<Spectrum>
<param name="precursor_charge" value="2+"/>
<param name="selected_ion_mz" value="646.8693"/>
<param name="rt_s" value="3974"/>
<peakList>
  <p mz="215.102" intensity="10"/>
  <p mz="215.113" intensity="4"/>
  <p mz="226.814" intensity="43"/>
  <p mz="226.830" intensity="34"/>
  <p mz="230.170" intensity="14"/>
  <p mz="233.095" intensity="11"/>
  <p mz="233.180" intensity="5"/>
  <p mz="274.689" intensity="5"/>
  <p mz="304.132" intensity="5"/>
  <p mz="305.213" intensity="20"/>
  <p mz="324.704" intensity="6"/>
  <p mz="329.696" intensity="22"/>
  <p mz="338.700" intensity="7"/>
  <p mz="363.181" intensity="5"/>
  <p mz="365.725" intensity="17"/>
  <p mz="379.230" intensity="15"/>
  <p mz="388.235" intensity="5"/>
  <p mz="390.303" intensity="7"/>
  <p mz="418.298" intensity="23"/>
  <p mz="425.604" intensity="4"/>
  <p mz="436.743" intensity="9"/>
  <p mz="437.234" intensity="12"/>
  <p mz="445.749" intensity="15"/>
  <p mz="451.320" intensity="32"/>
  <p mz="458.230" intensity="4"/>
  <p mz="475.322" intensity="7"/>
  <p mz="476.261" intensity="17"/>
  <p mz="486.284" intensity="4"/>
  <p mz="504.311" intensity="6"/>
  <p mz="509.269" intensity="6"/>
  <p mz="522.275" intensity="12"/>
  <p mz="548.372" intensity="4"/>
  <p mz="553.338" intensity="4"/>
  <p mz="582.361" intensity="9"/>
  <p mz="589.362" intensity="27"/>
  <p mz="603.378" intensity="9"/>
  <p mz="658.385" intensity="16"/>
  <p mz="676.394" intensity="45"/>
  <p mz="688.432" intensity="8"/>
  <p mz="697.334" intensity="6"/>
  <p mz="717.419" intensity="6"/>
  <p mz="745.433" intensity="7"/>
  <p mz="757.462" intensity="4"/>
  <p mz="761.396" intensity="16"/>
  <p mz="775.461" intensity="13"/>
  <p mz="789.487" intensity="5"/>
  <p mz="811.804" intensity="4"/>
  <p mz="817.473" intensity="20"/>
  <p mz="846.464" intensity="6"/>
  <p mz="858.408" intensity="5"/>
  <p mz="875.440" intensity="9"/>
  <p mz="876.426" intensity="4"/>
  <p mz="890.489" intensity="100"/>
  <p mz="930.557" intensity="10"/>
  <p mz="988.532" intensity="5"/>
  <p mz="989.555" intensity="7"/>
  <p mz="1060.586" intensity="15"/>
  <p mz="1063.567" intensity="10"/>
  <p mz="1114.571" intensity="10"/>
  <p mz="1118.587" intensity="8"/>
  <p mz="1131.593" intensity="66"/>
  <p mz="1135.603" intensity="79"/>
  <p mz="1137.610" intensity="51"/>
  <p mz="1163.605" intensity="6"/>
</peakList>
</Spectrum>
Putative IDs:
  [+304.2071]-LNGVELMGR (confidence 99%)
Calculated mass: 1291.7243 Da | Explained intensity: 17% | Bonds covered: 6 of 8 | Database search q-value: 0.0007 | Protein: Putative RNA-binding protein (rbpA, Q6MN64) | Precursor neutral mass: 1291.724 Da | Order taken from the database: M7-R9
Assignments:
mz,ion
215.11,y2-NH3
305.21,cleaved tag
363.18,y3
390.30,a1
418.30,b1
476.26,y4
589.36,b3
688.43,b4
761.40,y7
817.47,b5
858.41,y8-NH3
875.44,y8
930.56,b6

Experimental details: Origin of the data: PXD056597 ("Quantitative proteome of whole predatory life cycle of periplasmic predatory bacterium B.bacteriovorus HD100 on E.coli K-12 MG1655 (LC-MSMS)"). Sample origin: Bdellovibrio bacteriovorus HD100. The sample: strain: HD100 and K-12 MG1655; material: cell pellet; genotype: wild type; medium: Ca/HEPES buffer. Digest: trypsin. Spectra from Orbitrap Fusion Lumos.